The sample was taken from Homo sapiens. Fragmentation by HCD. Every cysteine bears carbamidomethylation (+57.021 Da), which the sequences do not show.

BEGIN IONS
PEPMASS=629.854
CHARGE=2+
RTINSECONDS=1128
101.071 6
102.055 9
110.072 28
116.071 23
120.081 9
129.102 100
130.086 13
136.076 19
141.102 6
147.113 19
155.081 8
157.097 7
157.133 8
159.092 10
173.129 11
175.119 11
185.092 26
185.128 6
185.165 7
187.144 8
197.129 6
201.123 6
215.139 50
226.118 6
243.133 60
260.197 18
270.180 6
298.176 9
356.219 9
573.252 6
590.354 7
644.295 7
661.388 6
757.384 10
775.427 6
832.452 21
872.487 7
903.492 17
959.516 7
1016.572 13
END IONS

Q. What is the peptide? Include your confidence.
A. LELAGNASKDLK [almost certain, 99%]

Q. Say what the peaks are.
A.
147.11  y1
260.20  y2
590.35  y5
661.39  y6
775.43  y7
832.45  y8
903.49  y9
1016.57  y10
243.13  b2
356.22  b3
129.10  y1-H2O
130.09  y1-NH3
215.14  a2
102.06  imm(E)

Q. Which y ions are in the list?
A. y1, y2, y5, y6, y7, y8, y9 and y10.

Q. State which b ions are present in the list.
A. b2 and b3.

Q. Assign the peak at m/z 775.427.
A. m/z 775.427 is labelled y7, which refers to the last 7 residues (NASKDLK), charge 1+.